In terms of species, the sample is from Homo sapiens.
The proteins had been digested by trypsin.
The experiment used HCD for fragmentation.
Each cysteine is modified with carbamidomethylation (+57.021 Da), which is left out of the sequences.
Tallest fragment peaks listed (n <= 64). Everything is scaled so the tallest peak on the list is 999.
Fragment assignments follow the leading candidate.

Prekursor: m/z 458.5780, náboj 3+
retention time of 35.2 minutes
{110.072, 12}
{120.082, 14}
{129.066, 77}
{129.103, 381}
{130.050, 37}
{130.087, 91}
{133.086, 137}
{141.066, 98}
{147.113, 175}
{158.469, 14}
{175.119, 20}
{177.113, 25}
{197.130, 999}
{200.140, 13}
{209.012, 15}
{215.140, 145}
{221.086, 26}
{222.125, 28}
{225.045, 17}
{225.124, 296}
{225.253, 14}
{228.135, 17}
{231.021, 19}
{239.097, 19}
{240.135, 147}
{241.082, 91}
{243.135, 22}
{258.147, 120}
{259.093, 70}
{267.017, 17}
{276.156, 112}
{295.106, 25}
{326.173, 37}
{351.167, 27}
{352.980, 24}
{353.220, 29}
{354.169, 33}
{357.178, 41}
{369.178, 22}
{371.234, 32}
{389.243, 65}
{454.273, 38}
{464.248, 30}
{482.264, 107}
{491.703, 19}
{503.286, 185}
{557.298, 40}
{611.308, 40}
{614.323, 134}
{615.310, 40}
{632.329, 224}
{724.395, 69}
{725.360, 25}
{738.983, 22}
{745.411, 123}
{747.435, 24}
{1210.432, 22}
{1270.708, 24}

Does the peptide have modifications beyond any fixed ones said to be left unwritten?
Modifications to report: none.

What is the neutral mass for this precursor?
1372.712 Da, i.e. (m/z − 1.00728) × 3.

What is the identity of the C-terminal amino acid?
K (lysine).

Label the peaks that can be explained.
147.113 [y1]; 276.156 [y2]; 389.243 [y3]; 503.286 [y4]; 632.329 [y5]; 745.411 [y6]; 243.135 [b2]; 129.103 [y1-18]; 130.087 [y1-17]; 258.147 [y2-18]; 371.234 [y3-18]; 614.323 [y5-18]; 557.298 [y9-18(2+)]; 225.124 [b2-18]; 354.169 [b3-18]; 611.308 [b5-18]; 724.395 [b6-18]; 215.140 [a2]; 200.140 [internal-NL-28]; 228.135 [internal-NL]; 241.082 [internal-EE-18]; 259.093 [internal-EE]; 357.178 [internal-IEN]

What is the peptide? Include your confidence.
  ELEEKIENLEK, probability 0.99

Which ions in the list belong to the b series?
b2.